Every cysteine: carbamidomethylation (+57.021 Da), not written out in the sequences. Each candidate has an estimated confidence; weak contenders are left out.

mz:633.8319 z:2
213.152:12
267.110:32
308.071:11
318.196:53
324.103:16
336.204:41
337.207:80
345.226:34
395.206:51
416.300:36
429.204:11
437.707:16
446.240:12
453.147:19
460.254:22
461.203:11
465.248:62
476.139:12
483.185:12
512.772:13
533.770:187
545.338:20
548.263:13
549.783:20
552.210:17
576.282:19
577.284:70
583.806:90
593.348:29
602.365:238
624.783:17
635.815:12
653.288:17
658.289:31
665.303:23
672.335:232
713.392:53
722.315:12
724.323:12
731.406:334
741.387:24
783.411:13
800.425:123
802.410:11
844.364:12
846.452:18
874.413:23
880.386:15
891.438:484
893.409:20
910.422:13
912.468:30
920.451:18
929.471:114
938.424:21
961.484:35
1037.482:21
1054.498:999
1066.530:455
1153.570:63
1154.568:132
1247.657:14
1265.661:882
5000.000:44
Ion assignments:
y3 416.300
y4 545.338
y5 602.365
y6 731.406
y7 891.438
y8 1054.498
y9 1153.570
y9^2+ 577.284
b5 665.303
b6 722.315
y6-18 713.392
y7-17 874.413
y7-17^2+ 437.707
y8-17 1037.482
internal YC 324.103
internal YCE 453.147
internal VYCE 552.210
Candidates:
1. LVYCEGELKR, 99%
Precursor error: +4.3 ppm
Share of listed intensity explained: 44%
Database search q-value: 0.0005
Precursor neutral mass: 1265.649 Da

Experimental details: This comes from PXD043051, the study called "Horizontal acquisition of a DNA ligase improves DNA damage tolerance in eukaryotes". The sample comes from Adineta vaga. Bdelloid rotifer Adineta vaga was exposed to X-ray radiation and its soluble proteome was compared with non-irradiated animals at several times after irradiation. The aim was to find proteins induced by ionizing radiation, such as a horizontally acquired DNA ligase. Sample details: material: whole animal soluble protein extract. Peptides were generated by digestion with trypsin. Instrument = timsTOF Pro.